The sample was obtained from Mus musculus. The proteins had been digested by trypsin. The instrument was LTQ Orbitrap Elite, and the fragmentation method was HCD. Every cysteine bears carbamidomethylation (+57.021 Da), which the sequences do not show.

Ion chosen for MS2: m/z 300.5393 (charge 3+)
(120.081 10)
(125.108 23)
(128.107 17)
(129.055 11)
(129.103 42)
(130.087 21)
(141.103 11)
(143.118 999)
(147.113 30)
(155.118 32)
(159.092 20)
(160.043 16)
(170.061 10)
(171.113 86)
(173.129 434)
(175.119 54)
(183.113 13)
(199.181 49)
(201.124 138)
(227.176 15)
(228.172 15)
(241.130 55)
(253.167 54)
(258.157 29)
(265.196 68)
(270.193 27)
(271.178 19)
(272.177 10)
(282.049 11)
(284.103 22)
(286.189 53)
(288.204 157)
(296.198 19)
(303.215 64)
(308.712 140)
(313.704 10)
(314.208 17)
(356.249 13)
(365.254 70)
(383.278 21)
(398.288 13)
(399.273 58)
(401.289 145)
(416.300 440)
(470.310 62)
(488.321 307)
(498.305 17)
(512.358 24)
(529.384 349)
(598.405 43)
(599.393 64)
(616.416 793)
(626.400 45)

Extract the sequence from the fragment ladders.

For precursor m/z 300.5393 and charge 3+: neutral mass 898.596 Da.

y series read C-terminus first; origin at water plus a proton (19.018):
y1 147.113: +128.095 = K
y2 303.215: +156.102 = R
y3 416.300: +113.085 = L/I
y4 529.384: +113.084 = L/I
y5 616.416: +87.032 = S
Between the last y ion and the whole peptide (MH+): 283.19 = a gap that this step does not resolve

These steps get as far as [283.19]SLLRK, leaving the gaps open. Each L may be isoleucine.

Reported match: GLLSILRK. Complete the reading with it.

283.19: GLL, 283.190 by calculation
The whole peptide comes to 898.596 Da, against 898.596 measured.

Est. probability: 99%
Identified fragments: 147.113 = y1; 303.215 = y2; 416.300 = y3; 529.384 = y4; 265.196 = y4 2+; 616.416 = y5; 308.712 = y5 2+; 365.254 = y6 2+; 171.113 = b2; 129.103 = y1-H2O; 130.087 = y1-NH3; 286.189 = y2-NH3; 398.288 = y3-H2O; 399.273 = y3-NH3; 512.358 = y4-NH3; 598.405 = y5-H2O; 599.393 = y5-NH3; 356.249 = y6-H2O 2+; 143.118 = a2; 173.129 = int(LS-CO); 183.113 = int(LS-H2O); 199.181 = int(LL-CO); 201.124 = int(LS); 227.176 = int(LL); 270.193 = int(LR); 296.198 = int(LLS-H2O); 314.208 = int(LLS); 383.278 = int(ILR); 470.310 = int(SILR)